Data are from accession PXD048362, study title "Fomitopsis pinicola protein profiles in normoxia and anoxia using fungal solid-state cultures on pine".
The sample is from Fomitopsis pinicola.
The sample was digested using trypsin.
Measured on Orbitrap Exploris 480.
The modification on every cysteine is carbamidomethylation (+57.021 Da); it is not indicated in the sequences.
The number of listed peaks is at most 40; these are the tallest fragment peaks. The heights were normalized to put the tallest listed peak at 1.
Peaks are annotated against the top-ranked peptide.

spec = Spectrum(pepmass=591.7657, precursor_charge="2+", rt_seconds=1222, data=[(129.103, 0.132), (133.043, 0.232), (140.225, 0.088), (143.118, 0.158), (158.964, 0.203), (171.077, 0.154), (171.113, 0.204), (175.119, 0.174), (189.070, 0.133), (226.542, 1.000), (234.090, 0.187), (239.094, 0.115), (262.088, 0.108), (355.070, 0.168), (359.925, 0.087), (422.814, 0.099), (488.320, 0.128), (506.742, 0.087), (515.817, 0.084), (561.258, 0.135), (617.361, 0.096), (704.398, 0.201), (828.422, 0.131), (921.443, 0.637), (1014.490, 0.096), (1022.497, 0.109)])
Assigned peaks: [(133.04, "a1"), (175.12, "y1"), (234.09, "a2"), (262.09, "b2"), (488.32, "y4"), (617.36, "y5"), (704.40, "y6"), (921.44, "y8"), (1022.50, "y9")]
Proposed peptide: CTGCSETVLR [0.99]
Modified residues: only the fixed ones; Elemental formula: C45H79N15O18S2; Error: -0.0 ppm; Explained intensity: 38%; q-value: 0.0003; Precursor neutral mass: 1181.517 Da; Stretches of unproven order: G3-C4, T7-L9